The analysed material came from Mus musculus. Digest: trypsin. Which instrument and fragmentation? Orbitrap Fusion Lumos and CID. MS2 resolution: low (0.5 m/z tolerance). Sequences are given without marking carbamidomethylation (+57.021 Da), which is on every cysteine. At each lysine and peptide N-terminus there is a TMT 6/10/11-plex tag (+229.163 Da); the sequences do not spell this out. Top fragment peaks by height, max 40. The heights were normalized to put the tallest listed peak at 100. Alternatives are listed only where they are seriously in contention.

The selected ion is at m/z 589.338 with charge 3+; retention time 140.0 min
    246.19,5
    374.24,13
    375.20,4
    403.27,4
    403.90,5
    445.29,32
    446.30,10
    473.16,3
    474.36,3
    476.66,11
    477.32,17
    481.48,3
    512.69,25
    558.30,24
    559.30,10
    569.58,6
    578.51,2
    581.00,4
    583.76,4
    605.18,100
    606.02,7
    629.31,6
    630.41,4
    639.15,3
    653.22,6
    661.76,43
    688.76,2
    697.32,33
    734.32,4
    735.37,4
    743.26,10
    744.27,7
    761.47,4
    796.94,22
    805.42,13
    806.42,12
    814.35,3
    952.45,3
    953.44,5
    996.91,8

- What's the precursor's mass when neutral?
  The expression (m/z − 1.00728) × 3 evaluates to 1764.992 Da.

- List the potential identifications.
  MLLFAFANALAQAR
Confidence: near certain, 99%

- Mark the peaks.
  246.19 (y2), 374.24 (y3), 445.29 (y4), 558.30 (y5), 629.31 (y6), 743.26 (y7), 814.35 (y8), 481.48 (y9^2+), 734.32 (b4), 805.42 (b5), 952.45 (b6), 476.66 (b6^2+), 512.69 (b7^2+), 605.18 (b9^2+), 661.76 (b10^2+), 697.32 (b11^2+), 796.94 (b13^2+), 375.20 (y3 iso1)

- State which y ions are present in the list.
  y2, y3, y4, y5, y6, y7, y8 and y9.

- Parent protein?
  Large ribosomal subunit protein mL37 (Mrpl37, Q921S7), residues 313 to 326.

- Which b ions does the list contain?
  b4, b5, b6, b7, b9, b10, b11 and b13.

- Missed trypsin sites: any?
  Missed sites: 0.